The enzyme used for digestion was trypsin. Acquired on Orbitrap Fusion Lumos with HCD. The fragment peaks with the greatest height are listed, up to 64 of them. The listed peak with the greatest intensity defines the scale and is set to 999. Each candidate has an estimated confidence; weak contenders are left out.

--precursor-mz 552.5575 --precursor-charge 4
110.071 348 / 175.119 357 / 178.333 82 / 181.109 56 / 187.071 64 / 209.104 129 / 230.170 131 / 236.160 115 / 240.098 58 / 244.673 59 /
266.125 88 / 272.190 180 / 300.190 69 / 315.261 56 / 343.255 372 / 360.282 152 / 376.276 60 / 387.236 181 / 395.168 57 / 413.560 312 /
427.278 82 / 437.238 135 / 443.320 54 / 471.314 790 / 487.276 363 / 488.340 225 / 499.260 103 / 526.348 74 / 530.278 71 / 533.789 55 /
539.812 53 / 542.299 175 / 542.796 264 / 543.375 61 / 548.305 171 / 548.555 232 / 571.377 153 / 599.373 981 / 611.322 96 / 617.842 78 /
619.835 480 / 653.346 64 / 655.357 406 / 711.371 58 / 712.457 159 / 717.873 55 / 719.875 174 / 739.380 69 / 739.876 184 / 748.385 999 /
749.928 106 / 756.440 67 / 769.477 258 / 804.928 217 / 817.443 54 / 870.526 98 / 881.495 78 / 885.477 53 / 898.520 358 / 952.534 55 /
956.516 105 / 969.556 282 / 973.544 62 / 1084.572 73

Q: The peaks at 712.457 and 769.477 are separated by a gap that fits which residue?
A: The residue matching the gap of 57.020 is glycine (G), residue mass 57.021.

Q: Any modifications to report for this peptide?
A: Yes, the peptide is modified: a TMT 6/10/11-plex tag on the N-terminus.

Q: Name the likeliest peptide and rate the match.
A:
1. [TMT6plex]-LQQLGEAHQAETEVLRR	0.99

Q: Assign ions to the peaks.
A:
  110.071 immonium H
  175.119 y1
  181.109 internal-AH-CO
  187.071 internal-GE
  209.104 internal-AH
  230.170 intact tag
  266.125 internal-HQ
  272.190 y4^2+
  315.261 a1
  343.255 b1
  387.236 y6^2+
  395.168 internal-GEAH
  413.560 y10^3+
  427.278 y3-NH3
  437.238 y11^3+
  443.320 a2
  471.314 b2
  487.276 y8^2+
  499.260 y13^3+
  526.348 y4-NH3
  542.299 y9-H2O^2+
  542.796 y9-NH3^2+
  543.375 y4
  548.305 prec-NH3^4+
  548.555 prec-NH3^4+ M+1
  571.377 a3
  599.373 b3
  611.322 y10-NH3^2+
  617.842 b9^2+
  619.835 y10^2+
  655.357 y11^2+
  712.457 b4
  719.875 y12^2+
  739.380 y13-H2O^2+
  739.876 y13-NH3^2+
  748.385 y13^2+
  756.440 y6-NH3
  769.477 b5
  804.928 y14^2+
  870.526 a6
  881.495 b6-NH3
  885.477 y7-NH3
  898.520 b6
  952.534 b7-NH3
  956.516 y8-NH3
  969.556 b7
  973.544 y8
  1084.572 y9-NH3

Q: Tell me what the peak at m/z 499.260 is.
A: That peak, m/z 499.260, is y13^3+: the last 13 residues (GEAHQAETEVLRR), charge 3+.